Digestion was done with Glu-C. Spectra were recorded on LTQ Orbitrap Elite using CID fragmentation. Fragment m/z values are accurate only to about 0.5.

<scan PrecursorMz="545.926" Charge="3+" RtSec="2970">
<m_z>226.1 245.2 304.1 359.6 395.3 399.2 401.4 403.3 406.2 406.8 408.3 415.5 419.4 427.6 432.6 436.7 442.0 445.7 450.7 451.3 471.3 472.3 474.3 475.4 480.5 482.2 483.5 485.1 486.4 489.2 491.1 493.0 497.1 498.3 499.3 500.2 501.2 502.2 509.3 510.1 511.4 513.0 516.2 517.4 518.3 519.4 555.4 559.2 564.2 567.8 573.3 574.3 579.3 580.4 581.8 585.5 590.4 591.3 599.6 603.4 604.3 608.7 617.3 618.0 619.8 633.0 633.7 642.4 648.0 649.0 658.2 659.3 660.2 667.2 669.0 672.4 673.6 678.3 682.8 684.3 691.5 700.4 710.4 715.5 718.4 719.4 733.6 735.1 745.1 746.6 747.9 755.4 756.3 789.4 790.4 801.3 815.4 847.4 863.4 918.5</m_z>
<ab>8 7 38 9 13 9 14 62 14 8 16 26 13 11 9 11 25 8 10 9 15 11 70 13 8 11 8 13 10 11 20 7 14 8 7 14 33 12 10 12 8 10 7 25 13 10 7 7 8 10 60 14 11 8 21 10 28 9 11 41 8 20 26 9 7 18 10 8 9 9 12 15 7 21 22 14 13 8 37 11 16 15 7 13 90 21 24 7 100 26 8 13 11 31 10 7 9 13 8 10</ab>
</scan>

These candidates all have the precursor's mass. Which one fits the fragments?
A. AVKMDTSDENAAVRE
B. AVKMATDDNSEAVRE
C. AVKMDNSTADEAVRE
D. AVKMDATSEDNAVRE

C, peptide AVKMDNSTADEAVRE. Looking at matched b and y ions, we get 12 for A, 14 for B, 21 for C and 11 for D.

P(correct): 0.99
What each peak is: 745.1: b14++, 718.4: y6+, 474.3: y4+, 403.3: y3+, 603.4: y5+, 304.1: y2+, 789.4: y7+, 617.3: b12++, 733.6: y13++, 581.8: b11++, 719.4: y6+ isotope, 659.3: b6+, 700.4: y6-H2O+, 475.4: y4+ isotope, 847.4: b8+, 395.3: y7++, 918.5: b9+, 790.4: y7+ isotope, 604.3: y5+ isotope, 445.7: y8++, 642.4: b6-NH3+, 660.2: b6+ isotope